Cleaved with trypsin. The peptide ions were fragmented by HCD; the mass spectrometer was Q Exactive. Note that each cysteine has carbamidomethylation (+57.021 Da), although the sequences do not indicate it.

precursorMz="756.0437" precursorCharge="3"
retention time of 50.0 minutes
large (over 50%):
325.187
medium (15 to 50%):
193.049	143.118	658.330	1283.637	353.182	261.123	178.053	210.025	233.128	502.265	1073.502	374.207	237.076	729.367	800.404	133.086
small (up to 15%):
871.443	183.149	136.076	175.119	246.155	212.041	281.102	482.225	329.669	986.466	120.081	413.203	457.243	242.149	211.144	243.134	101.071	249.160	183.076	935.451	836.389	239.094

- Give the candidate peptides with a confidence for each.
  {"[-17.0265]-QAGIEPYLQPLSDAAAPWEAR": 0.99}

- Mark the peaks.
  101.071 (Imm-Q); 136.076 (Imm-Y); 175.119 (y1); 183.076 (b2); 242.149 (internal-AGI); 246.155 (y2); 325.187 (a4); 329.669 (y5++); 353.182 (b4); 374.207 (internal-PYL); 413.203 (internal-PLSD); 482.225 (b5); 502.265 (internal-PYLQ); 658.330 (y5); 729.367 (y6); 800.404 (y7); 871.443 (y8); 986.466 (y9); 1073.502 (y10); 1283.637 (y12)

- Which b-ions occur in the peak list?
  b2, b4 and b5.